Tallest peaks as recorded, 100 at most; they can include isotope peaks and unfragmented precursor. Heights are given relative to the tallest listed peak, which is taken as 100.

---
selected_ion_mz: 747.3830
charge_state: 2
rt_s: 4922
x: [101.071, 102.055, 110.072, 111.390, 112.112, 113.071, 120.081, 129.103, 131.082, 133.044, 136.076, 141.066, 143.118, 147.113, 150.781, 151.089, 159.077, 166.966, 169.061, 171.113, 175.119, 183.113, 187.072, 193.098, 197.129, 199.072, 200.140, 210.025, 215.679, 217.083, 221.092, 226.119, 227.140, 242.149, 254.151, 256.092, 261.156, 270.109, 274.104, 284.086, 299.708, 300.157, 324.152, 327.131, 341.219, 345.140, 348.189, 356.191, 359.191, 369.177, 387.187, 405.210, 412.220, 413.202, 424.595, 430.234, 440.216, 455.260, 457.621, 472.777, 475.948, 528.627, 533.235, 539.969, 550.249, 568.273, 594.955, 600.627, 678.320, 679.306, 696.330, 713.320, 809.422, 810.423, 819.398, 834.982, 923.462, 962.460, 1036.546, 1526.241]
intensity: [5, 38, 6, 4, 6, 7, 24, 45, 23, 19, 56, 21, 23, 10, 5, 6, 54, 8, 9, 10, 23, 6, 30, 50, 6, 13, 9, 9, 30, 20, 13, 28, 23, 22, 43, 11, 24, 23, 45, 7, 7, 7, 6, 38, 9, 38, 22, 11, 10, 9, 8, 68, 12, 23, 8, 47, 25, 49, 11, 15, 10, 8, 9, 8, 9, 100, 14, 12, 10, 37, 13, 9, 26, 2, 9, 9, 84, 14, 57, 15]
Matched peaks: [(101.071, "imm(Q)"), (102.055, "imm(E)"), (129.103, "y1-H2O"), (131.082, "a2"), (136.076, "imm(Y)"), (141.066, "b2-H2O"), (143.118, "int. GI-CO"), (147.113, "y1"), (159.077, "b2"), (169.061, "int. EG-H2O"), (171.113, "int. GI"), (187.072, "int. EG"), (193.098, "int. YG-CO"), (199.072, "int. SE-H2O"), (217.083, "int. SE"), (221.092, "int. YG"), (242.149, "int. LQ"), (256.092, "int. SEG-H2O"), (261.156, "y2"), (270.109, "b3-H2O"), (274.104, "int. SEG"), (300.157, "int. EGI"), (327.131, "b4-H2O"), (341.219, "int. IIN"), (345.140, "b4"), (348.189, "y3"), (356.191, "int. NLQ"), (387.187, "int. SEGI"), (405.210, "y4"), (440.216, "b5-H2O"), (568.273, "y5"), (678.320, "y6-H2O"), (679.306, "y6-NH3"), (696.330, "y6"), (809.422, "y7"), (810.423, "y7 M+1"), (923.462, "y8"), (1036.546, "y9")]
Sequence: ASEGIINLQYGSNK
Certainty: confident
Molecular formula: C64H104N18O23; Error: -0.5 ppm; Share of listed intensity explained: 65%; Bond coverage: 11 of 13; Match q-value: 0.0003; Observed mass: 1492.751 Da; Residues whose order the peaks leave open: A1-S2, E3-G4

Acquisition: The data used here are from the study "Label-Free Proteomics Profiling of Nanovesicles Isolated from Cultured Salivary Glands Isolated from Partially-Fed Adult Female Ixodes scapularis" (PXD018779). Sample origin: Ixodes scapularis. Extracellular vesicles secreted by ex vivo cultured salivary glands of partially fed adult female Ixodes scapularis were purified on a sucrose density gradient and their protein cargo was characterised by label-free proteomics. This is a descriptive cargo catalogue from two independent vesicle preparations, with no compared conditions. The sample: material: salivary gland extracellular vesicles; time: partially fed adult female, 24 hours ex vivo culture; medium: L15C300 vesicle-free medium; extract: sucrose gradient vesicle fraction. The enzyme used for digestion was trypsin. Data were collected on Q Exactive HF.